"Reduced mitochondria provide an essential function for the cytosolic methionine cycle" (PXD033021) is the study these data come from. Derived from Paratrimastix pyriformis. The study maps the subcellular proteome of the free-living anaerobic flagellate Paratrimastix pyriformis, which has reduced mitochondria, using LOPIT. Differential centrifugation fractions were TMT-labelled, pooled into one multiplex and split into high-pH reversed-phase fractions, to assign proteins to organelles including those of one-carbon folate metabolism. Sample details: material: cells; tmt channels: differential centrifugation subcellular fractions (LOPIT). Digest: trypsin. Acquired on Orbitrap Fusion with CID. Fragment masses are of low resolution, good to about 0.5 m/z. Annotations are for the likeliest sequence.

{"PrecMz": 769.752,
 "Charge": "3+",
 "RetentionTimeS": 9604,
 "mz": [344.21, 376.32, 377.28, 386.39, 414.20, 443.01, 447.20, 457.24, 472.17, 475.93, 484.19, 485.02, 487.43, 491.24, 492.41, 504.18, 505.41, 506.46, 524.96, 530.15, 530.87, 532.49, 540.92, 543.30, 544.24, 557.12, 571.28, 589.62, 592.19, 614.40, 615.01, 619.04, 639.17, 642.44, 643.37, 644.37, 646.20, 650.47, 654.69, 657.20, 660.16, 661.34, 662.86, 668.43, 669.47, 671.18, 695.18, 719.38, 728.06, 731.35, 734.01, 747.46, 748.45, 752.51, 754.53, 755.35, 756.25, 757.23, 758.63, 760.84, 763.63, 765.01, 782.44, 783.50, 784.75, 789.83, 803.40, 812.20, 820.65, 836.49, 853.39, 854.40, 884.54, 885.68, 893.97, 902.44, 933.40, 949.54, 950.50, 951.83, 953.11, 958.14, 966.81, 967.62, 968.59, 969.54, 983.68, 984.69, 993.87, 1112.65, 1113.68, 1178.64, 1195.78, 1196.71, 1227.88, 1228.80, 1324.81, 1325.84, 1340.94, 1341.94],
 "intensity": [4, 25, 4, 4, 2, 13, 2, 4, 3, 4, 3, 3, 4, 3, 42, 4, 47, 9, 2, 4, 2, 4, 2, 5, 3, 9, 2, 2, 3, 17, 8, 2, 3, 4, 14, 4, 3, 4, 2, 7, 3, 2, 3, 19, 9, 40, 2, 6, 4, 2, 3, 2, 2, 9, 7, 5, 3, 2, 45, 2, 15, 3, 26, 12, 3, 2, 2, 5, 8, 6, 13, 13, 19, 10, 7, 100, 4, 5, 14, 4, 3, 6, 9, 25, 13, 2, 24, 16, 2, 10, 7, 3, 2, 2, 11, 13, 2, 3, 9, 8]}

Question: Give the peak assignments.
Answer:
y1 +K(+229.16): 376.32
y2 +E: 505.41
y3 +Y: 668.43
y4 +N: 782.44
y5 +A: 853.39
y6 +N: 967.62
y9 +EDI: 1324.81
y9²⁺: 662.86
b1 +(+229.16)-N: 344.21
b3 +WL: 643.37
b5 +QL: 884.54
b5²⁺: 443.01
b6 +V: 983.68
b6²⁺: 492.41
b7 +E: 1112.65
b7²⁺: 557.12
b8²⁺ +D: 614.40
b9²⁺ +I: 671.18
b10²⁺ +N: 728.06
b11²⁺ +A: 763.63
b13²⁺ +NY: 902.44
b14²⁺ +E: 966.81
y2-H2O: 487.43
y3-H2O: 650.47
y5-NH3: 836.49
y6-H2O: 949.54
y6-NH3: 950.50
y8-NH3: 1178.64
y1 M+1: 377.28
y2 M+1: 506.46
b3 M+1: 644.37
y3 M+1: 669.47
y4 M+1: 783.50
b5 M+1: 885.68
y6 M+1: 968.59
b6 M+1: 984.69
b7 M+1: 1113.68

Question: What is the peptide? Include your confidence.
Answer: {"(+229.16)-NWLQLVEDINANYEK(+229.16)": "very high"}

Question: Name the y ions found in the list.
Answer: y1, y2, y3, y4, y5, y6 and y9.